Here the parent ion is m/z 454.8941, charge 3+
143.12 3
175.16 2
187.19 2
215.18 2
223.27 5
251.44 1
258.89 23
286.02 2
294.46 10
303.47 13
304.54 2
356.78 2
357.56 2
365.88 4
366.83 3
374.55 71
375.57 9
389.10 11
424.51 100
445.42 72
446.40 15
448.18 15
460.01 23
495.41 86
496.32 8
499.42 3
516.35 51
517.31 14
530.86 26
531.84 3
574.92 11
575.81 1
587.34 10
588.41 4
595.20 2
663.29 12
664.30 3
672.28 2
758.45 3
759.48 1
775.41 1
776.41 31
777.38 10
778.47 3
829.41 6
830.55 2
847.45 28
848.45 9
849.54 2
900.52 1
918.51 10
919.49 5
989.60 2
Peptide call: TLM[Oxidation]DADLAAAAQR (high)
PTMs: oxidation on M3; Chemical formula: C55H95N17O21S; Precursor mass error: -0.3 ppm; Explained intensity: 80%; Measured neutral mass: 1361.660 Da; Stretches of unproven order: T1-L2, M3-D6
Interpreted peaks:
175.16  y1
445.42  y4
223.27  y4 2+
516.35  y5
258.89  y5 2+
587.34  y6
294.46  y6 2+
574.92  y11 2+
215.18  b2
663.29  b6
776.41  b7
389.10  b7 2+
847.45  b8
424.51  b8 2+
918.51  b9
460.01  b9 2+
989.60  b10
495.41  b10 2+
530.86  b11 2+
499.42  y5-NH3
758.45  b7-H2O
829.41  b8-H2O
446.40  y4 isotope
517.31  y5 isotope
588.41  y6 isotope
664.30  b6 isotope
759.48  b7-H2O isotope
777.38  b7 isotope
830.55  b8-H2O isotope
848.45  b8 isotope
919.49  b9 isotope

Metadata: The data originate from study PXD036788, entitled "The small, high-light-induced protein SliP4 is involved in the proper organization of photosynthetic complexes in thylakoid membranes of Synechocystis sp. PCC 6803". Sample species: Synechocystis sp. PCC 6803. Digestion of the proteins employed trypsin. Mass spectrometer used: LTQ Orbitrap Velos. Low-resolution MS/MS; allow 0.5 m/z on fragment masses.